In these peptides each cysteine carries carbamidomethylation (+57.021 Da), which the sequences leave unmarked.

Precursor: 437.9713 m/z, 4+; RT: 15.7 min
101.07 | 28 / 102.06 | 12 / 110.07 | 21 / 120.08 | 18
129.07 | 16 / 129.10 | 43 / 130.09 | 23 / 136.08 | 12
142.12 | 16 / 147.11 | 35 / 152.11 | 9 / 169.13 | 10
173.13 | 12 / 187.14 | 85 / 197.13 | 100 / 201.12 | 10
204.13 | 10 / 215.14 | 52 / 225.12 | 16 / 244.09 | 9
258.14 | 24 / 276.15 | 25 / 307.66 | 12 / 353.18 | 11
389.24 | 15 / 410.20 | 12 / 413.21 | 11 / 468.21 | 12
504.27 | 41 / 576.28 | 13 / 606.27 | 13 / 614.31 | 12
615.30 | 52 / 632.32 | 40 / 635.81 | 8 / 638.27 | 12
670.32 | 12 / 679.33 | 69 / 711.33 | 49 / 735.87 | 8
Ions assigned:
ion	m/z
imm E	102.06
imm H	110.07
y1-H2O	129.10
y1-NH3	130.09
imm Y	136.08
y1	147.11
int. LS-CO	173.13
a2	187.14
b2-H2O	197.13
int. LS	201.12
b2	215.14
y2-H2O	258.14
y2	276.15
y6++	410.20
y3	413.21
y4	576.28
y11-CH4SO++	679.33
y11++	711.33
Sequence: LTLSM[Oxidation]RPDDKYHEK
Conf.: confident, 99%
Modifications: oxidation on M5 | Formula: C75H121N21O25S | Mass error: -0.1 ppm | Intensity explained: 61% | Bond coverage: 7 of 13 | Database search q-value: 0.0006 | Measured neutral mass: 1747.856 Da

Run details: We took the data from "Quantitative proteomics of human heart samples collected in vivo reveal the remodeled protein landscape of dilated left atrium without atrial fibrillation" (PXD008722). The sample was taken from Homo sapiens. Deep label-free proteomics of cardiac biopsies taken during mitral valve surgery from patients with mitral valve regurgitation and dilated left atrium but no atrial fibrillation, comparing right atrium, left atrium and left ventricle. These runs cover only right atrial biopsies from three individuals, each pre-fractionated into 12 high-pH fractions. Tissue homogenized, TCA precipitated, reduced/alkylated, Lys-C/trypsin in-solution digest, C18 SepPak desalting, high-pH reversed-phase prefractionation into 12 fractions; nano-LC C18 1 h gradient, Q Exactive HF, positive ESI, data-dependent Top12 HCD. Experimental condition: material: right atrium biopsy; clinical group: mitral valve regurgitation; fraction: 4. The proteins had been digested by trypsin. The fragmentation method was HCD.